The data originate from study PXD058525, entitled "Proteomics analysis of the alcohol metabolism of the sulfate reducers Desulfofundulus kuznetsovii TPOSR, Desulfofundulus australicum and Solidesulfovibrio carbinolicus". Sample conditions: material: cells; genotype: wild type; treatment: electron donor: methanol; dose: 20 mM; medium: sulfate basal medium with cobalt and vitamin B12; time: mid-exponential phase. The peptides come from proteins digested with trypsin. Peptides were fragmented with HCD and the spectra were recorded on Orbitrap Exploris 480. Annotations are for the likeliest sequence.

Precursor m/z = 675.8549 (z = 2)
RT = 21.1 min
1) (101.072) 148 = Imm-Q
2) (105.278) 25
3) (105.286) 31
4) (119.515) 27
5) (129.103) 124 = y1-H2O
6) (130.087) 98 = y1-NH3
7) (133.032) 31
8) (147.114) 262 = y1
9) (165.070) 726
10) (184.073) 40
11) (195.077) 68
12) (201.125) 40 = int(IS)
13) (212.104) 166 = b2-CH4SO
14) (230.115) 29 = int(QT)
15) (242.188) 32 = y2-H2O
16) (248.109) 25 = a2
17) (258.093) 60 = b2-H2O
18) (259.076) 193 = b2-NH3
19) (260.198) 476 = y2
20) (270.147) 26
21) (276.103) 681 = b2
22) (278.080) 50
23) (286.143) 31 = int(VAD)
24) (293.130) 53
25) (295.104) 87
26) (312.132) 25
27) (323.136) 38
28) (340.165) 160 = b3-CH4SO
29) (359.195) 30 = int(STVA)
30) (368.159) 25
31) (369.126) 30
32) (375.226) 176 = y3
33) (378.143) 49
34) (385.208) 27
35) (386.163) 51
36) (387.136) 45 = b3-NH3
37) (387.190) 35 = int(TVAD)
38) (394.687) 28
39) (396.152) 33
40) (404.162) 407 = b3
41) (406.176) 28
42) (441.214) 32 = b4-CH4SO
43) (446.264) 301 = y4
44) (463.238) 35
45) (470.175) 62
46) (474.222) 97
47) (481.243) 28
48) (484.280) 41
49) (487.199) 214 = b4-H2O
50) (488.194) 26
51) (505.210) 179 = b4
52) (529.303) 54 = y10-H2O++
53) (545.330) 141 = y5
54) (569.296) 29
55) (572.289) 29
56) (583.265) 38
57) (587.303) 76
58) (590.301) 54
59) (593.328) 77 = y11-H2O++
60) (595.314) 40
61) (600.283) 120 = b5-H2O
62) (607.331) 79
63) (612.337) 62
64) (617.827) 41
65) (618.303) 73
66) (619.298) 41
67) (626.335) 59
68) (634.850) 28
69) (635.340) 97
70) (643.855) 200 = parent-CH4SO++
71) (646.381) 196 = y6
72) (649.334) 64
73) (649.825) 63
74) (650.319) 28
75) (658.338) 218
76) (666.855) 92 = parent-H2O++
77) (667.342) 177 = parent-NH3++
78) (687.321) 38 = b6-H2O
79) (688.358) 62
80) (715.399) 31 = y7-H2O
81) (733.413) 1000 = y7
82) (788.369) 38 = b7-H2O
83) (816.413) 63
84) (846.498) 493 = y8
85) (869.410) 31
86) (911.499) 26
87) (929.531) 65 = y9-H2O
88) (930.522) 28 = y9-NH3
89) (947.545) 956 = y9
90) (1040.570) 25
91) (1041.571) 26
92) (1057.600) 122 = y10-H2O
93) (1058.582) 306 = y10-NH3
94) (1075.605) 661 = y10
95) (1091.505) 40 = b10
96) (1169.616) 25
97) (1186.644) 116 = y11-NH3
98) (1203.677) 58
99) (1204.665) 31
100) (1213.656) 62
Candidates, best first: {"M[Oxidation]QQTISTVADIK": "99%"}
Formula: C56H99N15O21S | Monoisotopic mass: 1349.6861 Da | Error: +6.8 ppm | Bond coverage: 10 of 11 | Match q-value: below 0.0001 | Source protein: Uncharacterized protein (C3Y92_01315, A0A4P6HLI5) | Position in protein: 1-12 | Measured neutral mass: 1349.695 Da